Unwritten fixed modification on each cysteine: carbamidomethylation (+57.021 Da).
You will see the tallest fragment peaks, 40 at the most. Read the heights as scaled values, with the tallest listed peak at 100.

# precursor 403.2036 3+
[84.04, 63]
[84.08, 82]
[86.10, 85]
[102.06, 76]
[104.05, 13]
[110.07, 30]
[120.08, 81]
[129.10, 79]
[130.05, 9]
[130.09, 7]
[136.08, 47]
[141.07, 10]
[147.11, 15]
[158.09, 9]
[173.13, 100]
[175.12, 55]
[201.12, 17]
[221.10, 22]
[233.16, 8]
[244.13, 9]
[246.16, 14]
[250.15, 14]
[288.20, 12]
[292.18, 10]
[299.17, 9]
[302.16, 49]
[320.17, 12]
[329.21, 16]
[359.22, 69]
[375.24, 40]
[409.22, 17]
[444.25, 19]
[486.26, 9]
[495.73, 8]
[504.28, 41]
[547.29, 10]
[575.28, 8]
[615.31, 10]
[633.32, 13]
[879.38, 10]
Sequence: SLKDMEESIR
Posterior probability: 99%
PTMs: none
Formula: C49H86N14O19S
Calculated mass: 1206.5914 Da
Precursor mass error: -2.0 ppm
Matched intensity: 57%
Cleavages seen: 8 of 9
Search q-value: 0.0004
Protein match: Glucosidase 2 subunit beta (PRKCSH, P14314)
Location: 383-392
Organism: Homo sapiens
Order not shown by the fragments: S1-L2
Peak identities: imm. E-H2O (84.04); imm. K-NH3 (84.08); imm. L/I (86.10); imm. E (102.06); imm. M (104.05); y1-NH3 (158.09); a2 (173.13); y1 (175.12); b2 (201.12); y4-NH3²⁺ (244.13); y2 (288.20); y3 (375.24); b4 (444.25); y4-H2O (486.26); y8-NH3²⁺ (495.73); y4 (504.28); a5 (547.29); b5 (575.28); y5-H2O (615.31); y5 (633.32); y7 (879.38)

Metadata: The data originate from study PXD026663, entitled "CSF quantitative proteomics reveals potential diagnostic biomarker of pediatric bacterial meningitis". Sample source (organism): Homo sapiens. Sample details: material: cerebrospinal fluid. Enzyme used for proteolysis: trypsin. Which instrument? Q Exactive. Fragments with a clear isotope pattern were recalculated as singly charged ions.